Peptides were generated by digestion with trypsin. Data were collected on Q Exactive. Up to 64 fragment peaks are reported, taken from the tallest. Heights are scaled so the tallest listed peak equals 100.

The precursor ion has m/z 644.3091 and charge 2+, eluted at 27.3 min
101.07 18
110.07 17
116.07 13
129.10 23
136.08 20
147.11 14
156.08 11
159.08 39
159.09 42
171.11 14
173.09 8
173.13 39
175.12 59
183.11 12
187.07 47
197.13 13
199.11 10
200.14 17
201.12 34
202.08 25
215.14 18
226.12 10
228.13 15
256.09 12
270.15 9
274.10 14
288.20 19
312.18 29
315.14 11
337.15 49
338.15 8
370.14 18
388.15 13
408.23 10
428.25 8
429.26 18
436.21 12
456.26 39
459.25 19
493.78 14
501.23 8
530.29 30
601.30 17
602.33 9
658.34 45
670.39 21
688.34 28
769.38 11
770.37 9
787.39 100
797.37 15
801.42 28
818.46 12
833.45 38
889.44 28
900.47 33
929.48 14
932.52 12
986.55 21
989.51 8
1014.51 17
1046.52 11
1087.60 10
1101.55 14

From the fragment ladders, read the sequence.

The precursor has m/z 644.3091 and charge 2+, which gives a neutral mass of 1286.604 Da.

The y-ion series, read from the C-terminus, with a start of 19.018 (water plus a proton):
y1 175.12: +156.10 = R
y2 312.18: +137.06 = H
y3 459.25: +147.07 = F
y4 530.29: +71.04 = A
y5 658.34: +128.05 = Q
y6 787.39: +129.05 = E
y7 900.47: +113.08 = L/I
y8 1014.51: +114.04 = N
y9 1101.55: +87.04 = S
Gap from the last y ion to MH+: 186.06 = a gap that fits W, or A + D, or E + G (order open)

Stepping through the b ions from the N-terminus, beginning from a proton (1.007):
b? 187.07: +186.06 = a gap that fits W, or A + D, or E + G (order open)
b? 274.10: +87.03 = S
b? 388.15: +114.05 = N
b? 501.23: +113.08 = L/I

Putting the steps together: [186.06 Da]SNLEQAFHR. This is not a full sequence. L = Leu or Ile.

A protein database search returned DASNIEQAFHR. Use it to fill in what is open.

186.06 Da is DA, whose residues add up to 186.064.
Total: 1286.600 Da calculated, 1286.604 Da from the precursor.

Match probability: 99%
Peak assignments: 175.12 is y1; 312.18 is y2; 459.25 is y3; 530.29 is y4; 658.34 is y5; 787.39 is y6; 900.47 is y7; 1014.51 is y8; 1101.55 is y9; 187.07 is b2; 274.10 is b3; 388.15 is b4; 501.23 is b5; 769.38 is y6-H2O; 256.09 is b3-H2O; 370.14 is b4-H2O; 159.08 is a2; 101.07 is immonium Q; 110.07 is immonium H